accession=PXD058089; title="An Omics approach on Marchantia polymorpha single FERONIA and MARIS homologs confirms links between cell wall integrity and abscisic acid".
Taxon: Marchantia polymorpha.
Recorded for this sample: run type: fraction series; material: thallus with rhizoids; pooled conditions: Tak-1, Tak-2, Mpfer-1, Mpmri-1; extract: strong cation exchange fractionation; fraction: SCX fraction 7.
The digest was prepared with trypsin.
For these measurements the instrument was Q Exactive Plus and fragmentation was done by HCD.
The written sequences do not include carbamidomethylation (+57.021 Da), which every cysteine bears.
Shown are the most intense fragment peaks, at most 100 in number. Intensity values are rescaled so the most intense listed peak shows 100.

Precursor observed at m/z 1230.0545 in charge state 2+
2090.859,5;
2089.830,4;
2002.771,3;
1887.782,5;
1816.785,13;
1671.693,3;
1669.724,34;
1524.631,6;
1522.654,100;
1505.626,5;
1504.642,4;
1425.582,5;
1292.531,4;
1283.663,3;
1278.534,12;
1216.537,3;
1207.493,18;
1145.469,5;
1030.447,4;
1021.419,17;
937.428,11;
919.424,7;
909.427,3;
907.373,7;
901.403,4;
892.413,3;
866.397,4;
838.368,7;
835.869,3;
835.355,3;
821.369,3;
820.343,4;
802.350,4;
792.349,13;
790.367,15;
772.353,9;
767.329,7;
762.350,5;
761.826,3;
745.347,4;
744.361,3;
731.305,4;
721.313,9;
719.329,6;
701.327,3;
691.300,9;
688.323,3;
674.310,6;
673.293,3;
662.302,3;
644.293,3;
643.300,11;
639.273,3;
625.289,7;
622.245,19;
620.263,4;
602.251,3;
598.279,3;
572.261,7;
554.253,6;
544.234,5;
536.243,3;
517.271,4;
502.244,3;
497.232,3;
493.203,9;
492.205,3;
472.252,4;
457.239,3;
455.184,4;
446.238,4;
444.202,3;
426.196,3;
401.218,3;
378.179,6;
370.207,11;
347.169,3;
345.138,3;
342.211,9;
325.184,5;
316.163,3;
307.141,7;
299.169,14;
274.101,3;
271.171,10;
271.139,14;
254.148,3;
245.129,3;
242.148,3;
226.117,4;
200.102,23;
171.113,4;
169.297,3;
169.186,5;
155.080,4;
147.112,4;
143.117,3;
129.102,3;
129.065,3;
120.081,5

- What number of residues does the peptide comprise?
  It has 23 residues.

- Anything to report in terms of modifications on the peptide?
  Nope.

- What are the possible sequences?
  GAAVASDAFFPFAWNDAVEDACK (99%)

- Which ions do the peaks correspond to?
  120.081 → F immonium
129.065 → b2
129.102 → y1-18
143.117 → internal AV-28
147.112 → y1
171.113 → internal AV
200.102 → b3
242.148 → internal AAV
245.129 → internal FP
274.101 → internal ASD
299.169 → b4
307.141 → y2
316.163 → internal PFA
342.211 → a5
345.138 → internal ASDA
370.207 → b5
378.179 → y3
457.239 → b6
493.203 → y4
502.244 → internal PFAW
554.253 → b7-18
572.261 → b7
622.245 → y5
625.289 → b8-18
643.300 → b8
721.313 → y6
731.305 → internal PFAWND
761.826 → y13^2
772.353 → b9-18
790.367 → b9
792.349 → y7
835.355 → y14^2
907.373 → y8
919.424 → b10-18
937.428 → b10
1021.419 → y9
1207.493 → y10
1278.534 → y11
1504.642 → y13-18
1505.626 → y13-17
1522.654 → y13
1669.724 → y14
1816.785 → y15

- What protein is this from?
  MGS-like domain-containing protein (AXG93_961s1090, A0A176VTH2), residues 562 to 584; number of other genes with the same peptide: 1.

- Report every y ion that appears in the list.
  y1, y2, y3, y4, y5, y6, y7, y8, y9, y10, y11, y13, y14 and y15.

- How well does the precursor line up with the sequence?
  From the calculated m/z, 1230.0523, an error of +1.8 ppm follows.

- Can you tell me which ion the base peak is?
  The signal at m/z 1522.654 corresponds to y13, namely the last 13 residues (PFAWNDAVEDACK), charge 1+.